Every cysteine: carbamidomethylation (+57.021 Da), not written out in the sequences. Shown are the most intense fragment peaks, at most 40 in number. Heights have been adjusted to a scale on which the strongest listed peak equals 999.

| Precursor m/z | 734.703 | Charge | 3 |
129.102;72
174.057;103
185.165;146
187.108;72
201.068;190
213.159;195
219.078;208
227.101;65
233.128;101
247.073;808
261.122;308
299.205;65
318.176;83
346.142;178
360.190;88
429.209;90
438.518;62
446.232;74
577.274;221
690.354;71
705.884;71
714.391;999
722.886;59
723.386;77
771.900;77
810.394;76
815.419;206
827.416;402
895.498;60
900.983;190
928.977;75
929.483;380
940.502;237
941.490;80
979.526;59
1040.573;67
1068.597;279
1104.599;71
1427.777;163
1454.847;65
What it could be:
#1 MDVGGLSDPYVKIHLMQNGK (confidence 99%)
Formula: C96H156N26O29S2; Cleavages seen: 12 of 19; Neutral mass: 2201.087 Da; Residues whose order the peaks leave open: M1-D2, G4-L6, P9-V11, N18-K20
Assigned peaks:
m/z 318.18: y3
m/z 446.23: y4
m/z 577.27: y5
m/z 690.35: y6
m/z 827.42: y7
m/z 940.50: y8
m/z 1068.60: y9
m/z 1427.78: y12
m/z 714.39: y12^2+
m/z 771.90: y13^2+
m/z 815.42: y14^2+
m/z 928.98: y17^2+
m/z 247.07: b2
m/z 346.14: b3
m/z 129.10: y1-H2O
m/z 187.11: y2-NH3
m/z 429.21: y4-NH3
m/z 810.39: y7-NH3
m/z 705.88: y12-NH3^2+
m/z 219.08: a2
m/z 233.13: internal PY-CO
m/z 261.12: internal PY
m/z 360.19: internal PYV

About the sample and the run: Species of origin: Homo sapiens. Proteins were digested with trypsin. Fragmentation: HCD.